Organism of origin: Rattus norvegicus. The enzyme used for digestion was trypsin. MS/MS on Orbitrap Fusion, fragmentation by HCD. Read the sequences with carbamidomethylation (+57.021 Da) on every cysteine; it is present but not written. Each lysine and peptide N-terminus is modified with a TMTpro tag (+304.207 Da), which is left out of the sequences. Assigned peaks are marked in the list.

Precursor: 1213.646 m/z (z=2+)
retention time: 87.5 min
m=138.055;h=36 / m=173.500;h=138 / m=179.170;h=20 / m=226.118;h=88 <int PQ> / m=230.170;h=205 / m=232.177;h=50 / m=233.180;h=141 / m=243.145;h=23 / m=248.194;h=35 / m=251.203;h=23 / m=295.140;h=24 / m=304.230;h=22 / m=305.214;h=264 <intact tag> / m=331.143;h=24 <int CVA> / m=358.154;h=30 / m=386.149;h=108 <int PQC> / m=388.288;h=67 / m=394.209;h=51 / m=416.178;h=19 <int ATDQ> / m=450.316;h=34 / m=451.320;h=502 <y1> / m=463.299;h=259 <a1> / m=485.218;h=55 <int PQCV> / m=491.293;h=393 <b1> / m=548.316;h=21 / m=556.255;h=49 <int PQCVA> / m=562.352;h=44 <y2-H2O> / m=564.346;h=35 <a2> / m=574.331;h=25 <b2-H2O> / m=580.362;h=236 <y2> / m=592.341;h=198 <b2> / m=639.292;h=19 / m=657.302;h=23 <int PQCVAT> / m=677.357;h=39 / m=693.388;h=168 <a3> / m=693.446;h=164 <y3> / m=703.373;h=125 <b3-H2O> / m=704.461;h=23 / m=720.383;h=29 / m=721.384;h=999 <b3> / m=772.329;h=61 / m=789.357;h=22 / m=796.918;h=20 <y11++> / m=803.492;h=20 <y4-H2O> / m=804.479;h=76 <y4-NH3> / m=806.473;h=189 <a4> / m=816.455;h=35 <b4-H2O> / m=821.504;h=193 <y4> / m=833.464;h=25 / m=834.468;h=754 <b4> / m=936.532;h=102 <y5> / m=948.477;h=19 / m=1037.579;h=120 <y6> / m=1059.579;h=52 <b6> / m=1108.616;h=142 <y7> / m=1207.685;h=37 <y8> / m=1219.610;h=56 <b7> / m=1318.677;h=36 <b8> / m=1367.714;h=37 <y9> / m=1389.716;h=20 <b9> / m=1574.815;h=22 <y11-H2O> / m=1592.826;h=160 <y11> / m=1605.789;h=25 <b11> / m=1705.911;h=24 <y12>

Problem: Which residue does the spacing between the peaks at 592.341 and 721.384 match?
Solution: The gap is 129.043, which matches glutamate (E), residue mass 129.043.

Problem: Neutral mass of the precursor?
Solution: 2425.277 Da, found by subtracting 1.00728 from the m/z and multiplying the difference by 2.

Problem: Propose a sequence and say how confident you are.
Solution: WTELPQCVATDQLEK
Probability correct: 0.99
Alternatives: none in contention